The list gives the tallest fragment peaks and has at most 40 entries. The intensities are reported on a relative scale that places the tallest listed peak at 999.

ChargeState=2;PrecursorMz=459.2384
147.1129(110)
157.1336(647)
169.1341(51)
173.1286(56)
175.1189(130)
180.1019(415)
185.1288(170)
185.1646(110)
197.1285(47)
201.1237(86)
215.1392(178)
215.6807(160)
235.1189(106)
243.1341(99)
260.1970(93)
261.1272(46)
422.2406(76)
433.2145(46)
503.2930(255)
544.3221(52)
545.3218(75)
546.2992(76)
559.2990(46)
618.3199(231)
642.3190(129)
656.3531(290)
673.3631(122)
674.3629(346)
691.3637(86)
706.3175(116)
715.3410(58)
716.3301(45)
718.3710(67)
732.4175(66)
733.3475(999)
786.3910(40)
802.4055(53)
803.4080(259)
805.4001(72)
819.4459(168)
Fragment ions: y1 (175.1189) | y4 (503.2930) | y5 (618.3199) | y6 (733.3475) | b2 (185.1288) | y6-H2O (715.3410) | a2 (157.1336)
Ranked matches:
#1 ALDDTQVR	98%
Elemental formula: C37H64N12O15; Precursor mass error: +0.9 ppm; Matched intensity: 40%; Cleavages seen: 4 of 7; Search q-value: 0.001; Source protein: UDP-glucose ceramide glucosyltransferase-like 1 (UGGT2, A0AAA9RVW3); Protein positions: 243-250; Protein's organism: Bos taurus; Observed mass: 916.462 Da; Order not shown by the fragments: A1-L2, T5-V7

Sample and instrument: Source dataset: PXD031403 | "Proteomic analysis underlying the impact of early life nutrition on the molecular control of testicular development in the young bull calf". Organism: Bos taurus. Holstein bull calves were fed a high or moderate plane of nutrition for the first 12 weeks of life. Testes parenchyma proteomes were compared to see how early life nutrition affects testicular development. Protease for the digest: trypsin. Note that the data were acquired on Q Exactive with HCD fragmentation.